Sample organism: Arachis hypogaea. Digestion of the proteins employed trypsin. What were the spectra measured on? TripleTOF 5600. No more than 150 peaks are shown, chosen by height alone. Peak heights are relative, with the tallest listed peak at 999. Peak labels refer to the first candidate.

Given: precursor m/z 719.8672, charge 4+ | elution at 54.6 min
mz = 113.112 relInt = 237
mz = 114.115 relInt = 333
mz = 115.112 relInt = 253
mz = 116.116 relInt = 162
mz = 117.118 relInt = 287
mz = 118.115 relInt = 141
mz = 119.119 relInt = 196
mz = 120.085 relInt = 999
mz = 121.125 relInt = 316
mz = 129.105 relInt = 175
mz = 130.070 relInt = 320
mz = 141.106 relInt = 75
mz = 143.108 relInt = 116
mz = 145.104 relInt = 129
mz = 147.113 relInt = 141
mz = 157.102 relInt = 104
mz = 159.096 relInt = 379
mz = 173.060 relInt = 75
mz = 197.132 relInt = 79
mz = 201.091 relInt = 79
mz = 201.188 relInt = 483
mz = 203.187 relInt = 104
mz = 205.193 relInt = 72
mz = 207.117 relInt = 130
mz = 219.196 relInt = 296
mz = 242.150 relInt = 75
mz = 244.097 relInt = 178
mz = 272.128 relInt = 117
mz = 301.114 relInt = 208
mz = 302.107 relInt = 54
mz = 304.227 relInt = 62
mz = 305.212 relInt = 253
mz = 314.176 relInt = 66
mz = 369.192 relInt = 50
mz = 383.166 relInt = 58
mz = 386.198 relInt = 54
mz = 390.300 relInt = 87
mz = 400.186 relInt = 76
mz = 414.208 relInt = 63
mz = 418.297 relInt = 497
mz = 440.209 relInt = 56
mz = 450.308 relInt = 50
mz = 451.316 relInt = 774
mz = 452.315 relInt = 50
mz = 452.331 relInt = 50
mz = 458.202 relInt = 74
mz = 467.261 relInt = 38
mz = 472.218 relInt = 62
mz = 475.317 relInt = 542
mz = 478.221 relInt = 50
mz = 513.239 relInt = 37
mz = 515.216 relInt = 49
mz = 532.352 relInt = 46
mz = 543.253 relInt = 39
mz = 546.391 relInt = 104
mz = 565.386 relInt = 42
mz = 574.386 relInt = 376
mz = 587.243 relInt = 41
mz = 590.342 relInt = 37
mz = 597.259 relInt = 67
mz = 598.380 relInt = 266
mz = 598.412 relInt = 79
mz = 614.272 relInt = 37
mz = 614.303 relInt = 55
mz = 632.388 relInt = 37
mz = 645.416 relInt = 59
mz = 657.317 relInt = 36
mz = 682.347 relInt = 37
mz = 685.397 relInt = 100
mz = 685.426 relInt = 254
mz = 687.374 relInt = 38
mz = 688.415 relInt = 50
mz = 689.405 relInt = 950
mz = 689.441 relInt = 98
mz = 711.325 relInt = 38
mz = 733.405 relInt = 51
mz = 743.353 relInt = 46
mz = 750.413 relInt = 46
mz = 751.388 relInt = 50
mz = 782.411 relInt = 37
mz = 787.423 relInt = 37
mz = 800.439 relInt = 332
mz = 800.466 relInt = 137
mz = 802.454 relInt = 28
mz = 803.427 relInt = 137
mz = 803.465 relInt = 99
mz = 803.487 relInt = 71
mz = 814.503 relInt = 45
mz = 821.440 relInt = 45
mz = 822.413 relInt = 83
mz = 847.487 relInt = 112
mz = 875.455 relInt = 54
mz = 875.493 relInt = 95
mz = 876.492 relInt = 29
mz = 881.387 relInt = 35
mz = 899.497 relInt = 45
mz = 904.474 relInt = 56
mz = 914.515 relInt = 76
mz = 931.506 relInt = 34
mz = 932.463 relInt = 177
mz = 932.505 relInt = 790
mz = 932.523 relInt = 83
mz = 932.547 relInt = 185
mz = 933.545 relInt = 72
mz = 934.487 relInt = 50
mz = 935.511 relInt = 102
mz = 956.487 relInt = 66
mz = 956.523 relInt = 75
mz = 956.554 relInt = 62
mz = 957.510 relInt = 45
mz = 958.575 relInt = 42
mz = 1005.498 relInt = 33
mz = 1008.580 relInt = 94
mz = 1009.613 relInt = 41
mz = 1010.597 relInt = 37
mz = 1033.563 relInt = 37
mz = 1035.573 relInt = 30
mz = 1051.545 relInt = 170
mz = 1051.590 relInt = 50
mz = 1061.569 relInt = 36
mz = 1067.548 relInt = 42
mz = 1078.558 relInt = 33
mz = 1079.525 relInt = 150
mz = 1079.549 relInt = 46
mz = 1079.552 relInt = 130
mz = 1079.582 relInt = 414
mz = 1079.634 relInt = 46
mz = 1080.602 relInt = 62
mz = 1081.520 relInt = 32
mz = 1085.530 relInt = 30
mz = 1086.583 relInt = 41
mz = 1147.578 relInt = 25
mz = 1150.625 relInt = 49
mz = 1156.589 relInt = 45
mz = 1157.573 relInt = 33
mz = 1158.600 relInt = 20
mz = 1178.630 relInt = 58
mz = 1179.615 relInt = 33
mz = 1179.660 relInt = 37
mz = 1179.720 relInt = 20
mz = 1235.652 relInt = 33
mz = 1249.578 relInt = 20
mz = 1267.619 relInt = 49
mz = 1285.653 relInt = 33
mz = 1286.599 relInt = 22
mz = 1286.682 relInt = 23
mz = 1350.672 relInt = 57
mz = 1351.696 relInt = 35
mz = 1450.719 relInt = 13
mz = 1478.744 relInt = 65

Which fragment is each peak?
- b4, 689.405
- b6, 932.505
- y1, 451.316
- b2, 475.317
- b1, 418.297
- b7, 1079.582
- b3, 574.386
- reporter, 114.115
- y4, 800.439
- reporter, 117.118
- y2, 598.380
- y3, 685.426
- reporter, 115.112
- cleaved tag, 305.212
- reporter, 113.112
- int. GDQ, 301.114
- reporter, 119.119
- reporter, 116.116
- reporter, 118.115
- a5, 847.487
- a3, 546.391
- b5, 875.493
- a1, 390.300
- b6-18, 914.515
- y6, 956.523
- int. QL, 242.150
- int. GVDW, 458.202
- b11, 1478.744
- b8, 1178.630
- b10, 1350.672
- y1 M+1, 452.315
- y9-18, 1267.619
- y5, 899.497
- y8, 1156.589
- y7-18, 1067.548
- b7-18, 1061.569
- b9, 1235.652
- y9, 1285.653
- y17-18(2+), 1085.530
- b5 M+1, 876.492

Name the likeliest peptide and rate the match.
{"(itraq8)-LGVDWGFVGDQLEAEGVDSFK(itraq8)": 0.99}

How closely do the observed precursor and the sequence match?
Theoretical m/z 719.8786; mass error -15.9 ppm.

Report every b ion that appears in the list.
b1, b2, b3, b4, b5, b6, b7, b8, b9, b10 and b11.